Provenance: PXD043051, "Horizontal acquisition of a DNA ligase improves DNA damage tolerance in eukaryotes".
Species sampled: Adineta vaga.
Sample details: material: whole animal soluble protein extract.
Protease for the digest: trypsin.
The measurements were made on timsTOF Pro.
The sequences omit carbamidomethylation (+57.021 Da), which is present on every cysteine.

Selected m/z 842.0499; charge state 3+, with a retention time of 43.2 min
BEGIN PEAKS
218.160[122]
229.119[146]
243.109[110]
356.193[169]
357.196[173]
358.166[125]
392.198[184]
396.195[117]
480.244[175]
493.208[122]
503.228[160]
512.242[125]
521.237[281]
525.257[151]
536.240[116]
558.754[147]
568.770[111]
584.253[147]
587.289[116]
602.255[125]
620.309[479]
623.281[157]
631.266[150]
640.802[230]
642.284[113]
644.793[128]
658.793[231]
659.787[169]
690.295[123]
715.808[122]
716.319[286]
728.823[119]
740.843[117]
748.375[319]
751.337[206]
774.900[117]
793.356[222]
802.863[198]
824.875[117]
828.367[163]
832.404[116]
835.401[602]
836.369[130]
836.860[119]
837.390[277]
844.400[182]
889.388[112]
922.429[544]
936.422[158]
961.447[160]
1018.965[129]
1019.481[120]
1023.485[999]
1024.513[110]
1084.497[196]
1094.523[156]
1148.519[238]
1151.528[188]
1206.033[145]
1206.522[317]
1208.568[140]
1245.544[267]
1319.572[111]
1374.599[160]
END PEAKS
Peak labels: 392.20 [y(3)], 521.24 [y(4)], 620.31 [y(5)], 748.38 [y(6)], 835.40 [y(7)], 922.43 [y(8)], 1023.49 [y(9)], 512.24 [y(9)²⁺], 1094.52 [y(10)], 1151.53 [y(11)], 1208.57 [y(12)], 961.45 [y(18)²⁺], 1148.52 [y(21)²⁺], 1206.03 [y(22)²⁺], 229.12 [b(2)], 358.17 [b(3)], 558.75 [b(9)²⁺], 1245.54 [b(10)], 623.28 [b(10)²⁺], 658.79 [b(11)²⁺], 715.81 [b(13)²⁺], 751.34 [b(14)²⁺], 503.23 [y(4)-H2O], 793.36 [b(15)-NH3²⁺], 836.86 [b(16)-NH3²⁺], 836.37 [prec-NH3³⁺]
Sequence: LDEMNDRLEEAGGATSSQVEMNK, probability 50% or IDEMNDRLEEAGGATSSQVEMNK, probability 50%
Leucine and isoleucine cannot be told apart here.
Measured neutral mass: 2523.128 Da